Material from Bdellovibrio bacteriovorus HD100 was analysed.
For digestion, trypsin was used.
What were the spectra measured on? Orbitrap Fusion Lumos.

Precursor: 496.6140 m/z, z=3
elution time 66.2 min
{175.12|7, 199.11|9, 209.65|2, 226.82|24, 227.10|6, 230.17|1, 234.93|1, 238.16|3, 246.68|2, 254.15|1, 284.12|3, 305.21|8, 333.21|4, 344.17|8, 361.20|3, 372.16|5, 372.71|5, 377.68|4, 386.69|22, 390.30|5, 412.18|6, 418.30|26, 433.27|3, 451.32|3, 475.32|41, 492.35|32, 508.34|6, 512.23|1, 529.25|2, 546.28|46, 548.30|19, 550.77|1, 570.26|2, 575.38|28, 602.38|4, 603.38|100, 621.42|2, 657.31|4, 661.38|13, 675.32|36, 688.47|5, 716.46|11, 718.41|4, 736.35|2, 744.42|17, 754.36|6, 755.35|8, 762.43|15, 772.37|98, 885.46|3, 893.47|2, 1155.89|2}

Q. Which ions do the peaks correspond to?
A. 175.12: y1, 361.20: y2, 546.28: y4, 675.32: y5, 772.37: y6, 386.69: y6++, 885.46: y7, 418.30: b1, 475.32: b2, 603.38: b3, 716.46: b4, 344.17: y2-NH3, 529.25: y4-NH3, 657.31: y5-H2O, 754.36: y6-H2O, 755.35: y6-NH3, 377.68: y6-H2O++, 390.30: a1, 575.38: a3, 688.47: a4, 744.42: parent++, 199.11: int. PE-CO, 227.10: int. PE, 284.12: int. PEG, 412.18: int. PEGQ, 305.21: whole tag

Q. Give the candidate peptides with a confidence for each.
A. [TMTpro]-LGQLPEGQWR
Match probability: 0.99

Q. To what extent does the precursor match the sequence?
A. theoretical_mz=496.6145; error=-1.0 ppm.

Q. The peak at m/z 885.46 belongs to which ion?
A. You are looking at y7 at m/z 885.46, which corresponds to the last 7 residues (LPEGQWR), charge 1+.

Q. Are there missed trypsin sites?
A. Zero missed sites.